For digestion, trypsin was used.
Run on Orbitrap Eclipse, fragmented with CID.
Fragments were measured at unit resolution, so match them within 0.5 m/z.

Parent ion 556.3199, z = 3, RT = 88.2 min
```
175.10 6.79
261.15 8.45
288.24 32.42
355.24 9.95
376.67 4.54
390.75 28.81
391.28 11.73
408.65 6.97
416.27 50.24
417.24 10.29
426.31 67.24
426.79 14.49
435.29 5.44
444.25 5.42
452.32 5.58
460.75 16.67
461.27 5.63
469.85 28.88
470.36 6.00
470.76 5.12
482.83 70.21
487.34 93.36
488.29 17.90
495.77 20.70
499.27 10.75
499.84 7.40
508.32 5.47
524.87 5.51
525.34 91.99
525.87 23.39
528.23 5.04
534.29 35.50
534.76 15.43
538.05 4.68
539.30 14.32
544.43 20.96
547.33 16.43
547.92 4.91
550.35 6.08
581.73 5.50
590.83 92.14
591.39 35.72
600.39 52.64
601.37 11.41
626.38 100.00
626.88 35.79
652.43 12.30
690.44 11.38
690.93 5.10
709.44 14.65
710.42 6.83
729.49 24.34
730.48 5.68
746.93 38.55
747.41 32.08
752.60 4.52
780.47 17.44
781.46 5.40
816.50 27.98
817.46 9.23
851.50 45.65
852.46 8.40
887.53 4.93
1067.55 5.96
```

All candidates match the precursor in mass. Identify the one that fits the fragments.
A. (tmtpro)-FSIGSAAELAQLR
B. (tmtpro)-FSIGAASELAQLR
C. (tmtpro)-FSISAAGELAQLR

B, (tmtpro)-FSIGAASELAQLR.

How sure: 99%
Fragment assignments:
  626.38 b10++
  487.34 y4
  590.83 b9++
  525.34 b8-H2O++
  426.31 b6++
  600.39 y5
  416.27 y3
  851.50 b6
  746.93 b12++
  534.29 b8++
  288.24 y2
  469.85 b7++
  390.75 b5++
  816.50 y7
  729.49 y6
  488.29 y4 isotope
  780.47 b5
  460.75 b7-H2O++
  709.44 b4
  539.30 b2
  652.43 b3
  601.37 y5 isotope
  690.44 b11++
  499.27 y10-H2O++
  417.24 y3 isotope
  355.24 b4++
  817.46 y7 isotope
  852.46 b6 isotope
  408.65 y7++
  710.42 b4 isotope
  175.10 y1
  550.35 p-H2O+++
  1067.55 b8
  730.48 y6 isotope
  452.32 b1
  508.32 y10++
  435.29 y8-H2O++
  444.25 y8++
  781.46 b5 isotope
  887.53 y8